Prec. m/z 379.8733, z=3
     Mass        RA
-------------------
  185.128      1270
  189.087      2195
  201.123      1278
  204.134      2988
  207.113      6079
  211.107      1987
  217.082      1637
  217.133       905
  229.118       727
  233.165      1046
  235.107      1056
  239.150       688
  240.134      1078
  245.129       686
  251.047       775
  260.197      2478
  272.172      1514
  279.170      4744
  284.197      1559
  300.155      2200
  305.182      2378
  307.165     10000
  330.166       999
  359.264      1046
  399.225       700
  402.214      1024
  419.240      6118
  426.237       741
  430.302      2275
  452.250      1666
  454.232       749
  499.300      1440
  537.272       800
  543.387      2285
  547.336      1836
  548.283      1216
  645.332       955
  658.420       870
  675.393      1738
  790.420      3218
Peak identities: 419.240 [y3 +PFR]; 547.336 [y4 +K]; 675.393 [y5 +Q]; 790.420 [y6 +D]; 201.123 [b2 +IS]; 402.214 [y3-17]
ID: ISFDQKPFR 0.99
Monoisotopic mass: 1136.5978 Da; Error: +0.2 ppm; Matched intensity: 19%; Protein match: Tryptophan synthase beta chain (trpB-2, Q8KFX8); Order not shown by the fragments: I1-S2, P7-R9
Probably mixed in: TDLAVLK (2+), giving 217.082 [b2]; 260.197 [y2]; 330.166 [b3]; 359.264 [y3]; 430.302 [y4]; 543.387 [y5]

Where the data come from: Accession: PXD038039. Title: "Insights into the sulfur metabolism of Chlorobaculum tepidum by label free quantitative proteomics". Source species: Chlorobaculum tepidum TLS. Sample details: material: extracellular sulfur globules; time: 20 hours post incubation. The proteins were cleaved with trypsin. MS/MS fragmentation: HCD.